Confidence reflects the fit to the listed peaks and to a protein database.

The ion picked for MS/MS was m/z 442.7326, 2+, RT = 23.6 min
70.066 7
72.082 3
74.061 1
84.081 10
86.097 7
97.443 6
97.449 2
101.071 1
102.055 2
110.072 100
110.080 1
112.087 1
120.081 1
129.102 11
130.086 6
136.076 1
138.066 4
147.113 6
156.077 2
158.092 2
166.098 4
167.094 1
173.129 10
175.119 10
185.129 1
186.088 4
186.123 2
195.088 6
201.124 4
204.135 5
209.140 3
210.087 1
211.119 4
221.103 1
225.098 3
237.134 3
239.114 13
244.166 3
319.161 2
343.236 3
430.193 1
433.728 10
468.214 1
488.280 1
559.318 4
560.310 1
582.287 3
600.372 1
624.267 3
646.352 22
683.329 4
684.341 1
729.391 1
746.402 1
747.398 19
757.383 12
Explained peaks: 74.061: imm. T, 86.097: imm. L/I, 102.055: imm. E, 110.072: imm. H, 112.087: imm. R-NH3, 158.092: y1-NH3, 175.119: y1, 185.129: internal AL, 211.119: a2, 221.103: b2-H2O, 239.114: b2, 433.728: precursor-H2O++, 468.214: b5, 488.280: y4, 559.318: y5, 646.352: y6, 729.391: y7-H2O, 747.398: y7
Proposed peptide: HTSAALER [99%]
Elemental formula: C36H61N13O13
Mass error: -0.6 ppm
Explained intensity: 58%
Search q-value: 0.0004
Taxon: Mus musculus
Precursor neutral mass: 883.451 Da
Stretches of unproven order: L6-E7

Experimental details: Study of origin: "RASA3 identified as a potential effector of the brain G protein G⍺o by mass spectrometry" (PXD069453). In terms of species, the sample is from Mus musculus. Sample details: material: whole brain lysate immunoprecipitate; treatment: control IgG IP; extract: gel plug in-gel tryptic digest. Digestion protease: trypsin. For these measurements the instrument was Q Exactive Plus and fragmentation was done by HCD.